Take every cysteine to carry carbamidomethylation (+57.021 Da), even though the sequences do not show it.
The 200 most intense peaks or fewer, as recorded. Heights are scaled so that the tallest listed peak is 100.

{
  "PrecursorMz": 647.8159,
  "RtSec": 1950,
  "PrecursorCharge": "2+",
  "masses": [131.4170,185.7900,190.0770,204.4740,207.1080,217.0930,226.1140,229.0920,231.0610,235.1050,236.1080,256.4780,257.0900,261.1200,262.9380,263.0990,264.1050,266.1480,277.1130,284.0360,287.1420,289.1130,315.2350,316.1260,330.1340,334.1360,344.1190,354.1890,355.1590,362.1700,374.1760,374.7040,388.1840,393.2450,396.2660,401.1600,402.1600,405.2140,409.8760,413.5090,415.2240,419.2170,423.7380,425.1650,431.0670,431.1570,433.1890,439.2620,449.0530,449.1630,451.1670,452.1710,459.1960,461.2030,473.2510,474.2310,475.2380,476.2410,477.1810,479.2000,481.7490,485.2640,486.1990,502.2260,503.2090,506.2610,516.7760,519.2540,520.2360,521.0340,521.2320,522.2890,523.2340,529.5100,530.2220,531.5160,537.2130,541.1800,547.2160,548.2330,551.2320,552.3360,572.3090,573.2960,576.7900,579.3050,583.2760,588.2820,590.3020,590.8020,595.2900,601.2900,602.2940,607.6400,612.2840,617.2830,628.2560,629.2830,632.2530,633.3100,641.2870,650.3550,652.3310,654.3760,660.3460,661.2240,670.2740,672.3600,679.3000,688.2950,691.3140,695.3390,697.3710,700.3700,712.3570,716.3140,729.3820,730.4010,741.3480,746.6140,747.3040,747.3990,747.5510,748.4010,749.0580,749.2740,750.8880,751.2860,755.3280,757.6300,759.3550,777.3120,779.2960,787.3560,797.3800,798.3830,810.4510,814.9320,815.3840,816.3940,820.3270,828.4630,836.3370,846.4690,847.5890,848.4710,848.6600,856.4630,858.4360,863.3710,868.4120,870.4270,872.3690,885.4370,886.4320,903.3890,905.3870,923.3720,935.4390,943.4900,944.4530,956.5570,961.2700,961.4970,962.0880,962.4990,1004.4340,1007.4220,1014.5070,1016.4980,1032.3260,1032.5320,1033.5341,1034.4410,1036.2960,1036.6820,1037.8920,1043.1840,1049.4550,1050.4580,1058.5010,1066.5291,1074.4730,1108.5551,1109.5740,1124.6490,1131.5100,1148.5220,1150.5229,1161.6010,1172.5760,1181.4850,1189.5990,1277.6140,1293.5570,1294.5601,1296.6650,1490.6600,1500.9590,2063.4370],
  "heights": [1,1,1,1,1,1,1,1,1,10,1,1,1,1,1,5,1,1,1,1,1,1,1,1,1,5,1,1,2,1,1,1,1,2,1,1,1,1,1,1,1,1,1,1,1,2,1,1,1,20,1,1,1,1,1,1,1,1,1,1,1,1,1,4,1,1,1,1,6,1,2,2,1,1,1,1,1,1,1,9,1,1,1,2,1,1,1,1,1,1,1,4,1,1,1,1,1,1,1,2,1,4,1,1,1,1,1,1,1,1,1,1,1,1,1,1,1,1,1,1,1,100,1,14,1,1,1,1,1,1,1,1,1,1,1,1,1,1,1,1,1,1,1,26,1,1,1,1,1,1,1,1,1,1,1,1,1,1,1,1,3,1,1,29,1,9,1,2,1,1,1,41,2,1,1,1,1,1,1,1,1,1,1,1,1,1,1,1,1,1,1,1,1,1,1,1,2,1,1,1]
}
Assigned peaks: 747.3990 = y6, 1032.5320 = y9, 961.4970 = y8, 846.4690 = y7, 449.1630 = b4, 748.4010 = y6 iso1, 235.1050 = a2, 548.2330 = b5, 962.4990 = y8 iso1, 520.2360 = a5, 263.0990 = b2, 334.1360 = b3, 601.2900 = PQEFV internal, 650.3550 = y5, 502.2260 = PQEF internal, 944.4530 = y8-NH3, 393.2450 = y3, 1033.5341 = y9 iso1, 355.1590 = PQE internal, 431.1570 = b4-H2O, 522.2890 = y4, 633.3100 = y5-NH3, 1014.5070 = y9-H2O, 516.7760 = y9++, 423.7380 = y7++, 1148.5220 = b10, 602.2940 = PQEFV internal iso1, 1161.6010 = y10-H2O, 530.2220 = b5-H2O, 316.1260 = b3-H2O, 1049.4550 = b9, 590.3020 = y10++, 264.1050 = b2 iso1, 1131.5100 = b10-NH3, 729.3820 = y6-H2O, 755.3280 = b7-H2O, 1050.4580 = b9 iso1, 943.4900 = y8-H2O, 415.2240 = y7-NH3++, 828.4630 = y7-H2O, 236.1080 = a2 iso1
Proposed peptides:
- DFADVPQEFVK - 0.99
Mods: none; Chemical formula: C60H87N13O19; Calculated mass: 1293.6241 Da; Cleavages seen: 10 of 10; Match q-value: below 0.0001; Organism: Periconia digitata; Observed mass: 1293.617 Da; Residues the ladder does not order: none

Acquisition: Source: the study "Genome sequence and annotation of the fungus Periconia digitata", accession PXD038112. The material is from Periconia digitata. Recorded for this sample: strain: Y3 (CNCM I-4278); material: mycelium. The proteins were cleaved with trypsin. What were the spectra measured on? timsTOF Pro.